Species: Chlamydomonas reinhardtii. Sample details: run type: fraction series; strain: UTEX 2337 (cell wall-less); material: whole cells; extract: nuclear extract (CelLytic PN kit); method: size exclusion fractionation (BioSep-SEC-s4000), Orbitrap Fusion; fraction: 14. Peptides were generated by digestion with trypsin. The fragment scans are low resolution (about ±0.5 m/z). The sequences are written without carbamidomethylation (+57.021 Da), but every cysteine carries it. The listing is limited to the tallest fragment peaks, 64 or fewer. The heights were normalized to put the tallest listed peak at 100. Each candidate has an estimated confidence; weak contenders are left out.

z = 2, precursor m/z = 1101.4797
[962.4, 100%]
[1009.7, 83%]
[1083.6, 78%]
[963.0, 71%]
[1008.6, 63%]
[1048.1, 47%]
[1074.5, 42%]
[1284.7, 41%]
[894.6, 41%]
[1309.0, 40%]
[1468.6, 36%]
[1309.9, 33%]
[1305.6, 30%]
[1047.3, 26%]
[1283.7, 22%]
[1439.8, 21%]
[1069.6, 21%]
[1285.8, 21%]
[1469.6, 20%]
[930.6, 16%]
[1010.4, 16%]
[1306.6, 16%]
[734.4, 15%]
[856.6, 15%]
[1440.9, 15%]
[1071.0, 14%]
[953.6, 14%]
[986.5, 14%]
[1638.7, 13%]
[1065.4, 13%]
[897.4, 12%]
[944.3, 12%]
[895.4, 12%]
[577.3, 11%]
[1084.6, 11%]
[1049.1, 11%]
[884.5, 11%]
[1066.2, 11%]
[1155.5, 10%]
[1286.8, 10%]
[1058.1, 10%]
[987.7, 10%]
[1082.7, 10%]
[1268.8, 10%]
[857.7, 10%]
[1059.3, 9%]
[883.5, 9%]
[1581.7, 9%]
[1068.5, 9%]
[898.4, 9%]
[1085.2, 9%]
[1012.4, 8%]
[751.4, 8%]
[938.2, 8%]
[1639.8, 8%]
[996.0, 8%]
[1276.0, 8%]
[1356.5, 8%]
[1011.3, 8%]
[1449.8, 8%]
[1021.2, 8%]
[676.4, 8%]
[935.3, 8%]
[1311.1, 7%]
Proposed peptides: {"YDPSTGIYGM(+15.99)DFYVCLER": "highly likely, 90%"}
Modifications: oxidation on M10
Calculated mass: 2200.9445 Da
Share of listed intensity explained: 23%
Order taken from the database: Y1-D2, P3-T5, G9-D11, F12-Y13, C15-R18
Peak assignments: {"y4": 577.3, "y5": 676.4, "y7": 986.5, "y10": 1305.6, "y11": 1468.6, "y12": 1581.7, "y13": 1638.7, "y16^2+": 962.4, "b7": 734.4, "b8": 897.4, "b8 M+1": 898.4, "y10 M+1": 1306.6, "y11 M+1": 1469.6, "y13 M+1": 1639.8}